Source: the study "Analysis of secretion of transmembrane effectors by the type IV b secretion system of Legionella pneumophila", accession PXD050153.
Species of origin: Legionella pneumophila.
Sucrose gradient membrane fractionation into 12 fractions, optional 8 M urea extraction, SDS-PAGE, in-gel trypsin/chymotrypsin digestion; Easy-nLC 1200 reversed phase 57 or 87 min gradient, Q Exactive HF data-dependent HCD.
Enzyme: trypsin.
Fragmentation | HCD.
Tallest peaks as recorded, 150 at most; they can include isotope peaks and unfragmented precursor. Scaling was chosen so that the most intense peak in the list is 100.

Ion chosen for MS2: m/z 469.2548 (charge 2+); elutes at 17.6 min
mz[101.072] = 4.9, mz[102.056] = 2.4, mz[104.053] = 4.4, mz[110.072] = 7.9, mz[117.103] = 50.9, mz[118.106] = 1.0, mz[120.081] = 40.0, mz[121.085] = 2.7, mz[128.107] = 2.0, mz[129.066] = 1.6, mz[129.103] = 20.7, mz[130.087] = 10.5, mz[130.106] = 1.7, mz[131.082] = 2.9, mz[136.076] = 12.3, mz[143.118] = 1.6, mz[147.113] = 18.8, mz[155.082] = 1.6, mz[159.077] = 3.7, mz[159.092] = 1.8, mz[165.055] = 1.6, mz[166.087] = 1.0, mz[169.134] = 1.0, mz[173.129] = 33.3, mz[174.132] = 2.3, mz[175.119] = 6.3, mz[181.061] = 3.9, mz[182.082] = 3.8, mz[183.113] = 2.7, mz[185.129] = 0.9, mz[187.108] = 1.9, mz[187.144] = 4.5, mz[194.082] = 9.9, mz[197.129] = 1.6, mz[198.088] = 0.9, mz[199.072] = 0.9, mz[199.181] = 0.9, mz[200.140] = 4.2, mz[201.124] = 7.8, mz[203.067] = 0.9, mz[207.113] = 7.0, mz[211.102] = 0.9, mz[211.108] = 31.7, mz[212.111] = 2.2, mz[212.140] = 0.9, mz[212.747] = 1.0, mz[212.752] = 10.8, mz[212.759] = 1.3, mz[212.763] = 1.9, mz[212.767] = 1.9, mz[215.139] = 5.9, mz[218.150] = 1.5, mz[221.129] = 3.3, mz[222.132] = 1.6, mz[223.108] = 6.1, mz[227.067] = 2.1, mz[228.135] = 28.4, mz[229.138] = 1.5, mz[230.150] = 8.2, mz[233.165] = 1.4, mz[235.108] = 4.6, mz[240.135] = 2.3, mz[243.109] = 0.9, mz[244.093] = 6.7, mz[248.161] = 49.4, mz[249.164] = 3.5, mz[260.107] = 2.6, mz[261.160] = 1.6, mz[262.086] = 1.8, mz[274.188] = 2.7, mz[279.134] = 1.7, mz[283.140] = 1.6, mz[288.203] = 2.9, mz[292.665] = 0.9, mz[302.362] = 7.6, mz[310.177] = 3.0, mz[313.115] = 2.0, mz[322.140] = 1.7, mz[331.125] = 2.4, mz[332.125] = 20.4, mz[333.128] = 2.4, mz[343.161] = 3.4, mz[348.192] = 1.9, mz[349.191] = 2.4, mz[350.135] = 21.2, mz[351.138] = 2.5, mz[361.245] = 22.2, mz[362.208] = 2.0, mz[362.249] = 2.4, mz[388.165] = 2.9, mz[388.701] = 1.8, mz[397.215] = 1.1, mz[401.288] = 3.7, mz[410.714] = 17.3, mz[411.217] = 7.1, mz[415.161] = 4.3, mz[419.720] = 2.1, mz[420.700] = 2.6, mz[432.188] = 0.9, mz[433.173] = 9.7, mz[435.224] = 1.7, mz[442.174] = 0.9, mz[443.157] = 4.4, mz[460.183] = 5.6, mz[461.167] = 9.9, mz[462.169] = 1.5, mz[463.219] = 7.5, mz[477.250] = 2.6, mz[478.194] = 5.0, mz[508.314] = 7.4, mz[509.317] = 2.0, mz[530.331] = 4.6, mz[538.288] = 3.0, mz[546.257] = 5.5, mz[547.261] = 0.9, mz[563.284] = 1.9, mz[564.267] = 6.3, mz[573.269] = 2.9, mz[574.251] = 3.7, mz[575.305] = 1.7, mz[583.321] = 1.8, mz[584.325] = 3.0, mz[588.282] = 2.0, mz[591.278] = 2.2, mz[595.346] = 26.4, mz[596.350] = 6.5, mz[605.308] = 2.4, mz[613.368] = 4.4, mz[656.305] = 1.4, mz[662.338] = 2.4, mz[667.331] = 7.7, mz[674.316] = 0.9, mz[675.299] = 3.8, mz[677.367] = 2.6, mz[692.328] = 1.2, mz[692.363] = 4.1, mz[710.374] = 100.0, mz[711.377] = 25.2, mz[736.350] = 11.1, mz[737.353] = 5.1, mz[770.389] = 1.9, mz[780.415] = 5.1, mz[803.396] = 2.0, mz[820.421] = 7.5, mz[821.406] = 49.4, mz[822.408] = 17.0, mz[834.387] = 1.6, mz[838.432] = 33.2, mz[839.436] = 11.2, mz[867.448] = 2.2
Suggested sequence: VQDSFITK (99%)
Mods: none; Formula: C42H68N10O14; Error: +3.6 ppm; Intensity explained: 64%; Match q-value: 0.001
Annotated peaks:
  101.07 Imm-Q
  120.08 Imm-F
  121.09 Imm-F M+1
  129.10 y1-18
  130.09 y1-17
  130.11 y1-18 M+1
  147.11 y1
  187.14 internal IT-28
  197.13 internal IT-18
  200.14 a2
  203.07 internal DS
  207.11 internal SF-28
  211.11 b2-17
  212.11 b2-17 M+1
  215.14 internal IT
  228.14 b2
  229.14 b2 M+1
  230.15 y2-18
  233.17 internal FI-28
  235.11 internal SF
  244.09 internal QD
  248.16 y2
  249.16 y2 M+1
  261.16 internal FI
  313.12 internal QDS-18
  331.13 internal QDS
  332.13 internal DSF-18
  333.13 internal DSF-18 M+1
  343.16 b3
  348.19 internal SFI
  350.14 internal DSF
  351.14 internal DSF M+1
  361.25 y3
  362.21 internal FIT
  362.25 y3 M+1
  410.71 y7-18^2
  411.22 y7-18^2 M+1
  419.72 y7^2
  463.22 internal DSFI
  478.19 internal QDSF
  508.31 y4
  509.32 y4 M+1
  595.35 y5
  596.35 y5 M+1
  692.36 y6-18
  710.37 y6
  711.38 y6 M+1
  820.42 y7-18
  821.41 y7-17
  822.41 y7-17 M+1
  838.43 y7
  839.44 y7 M+1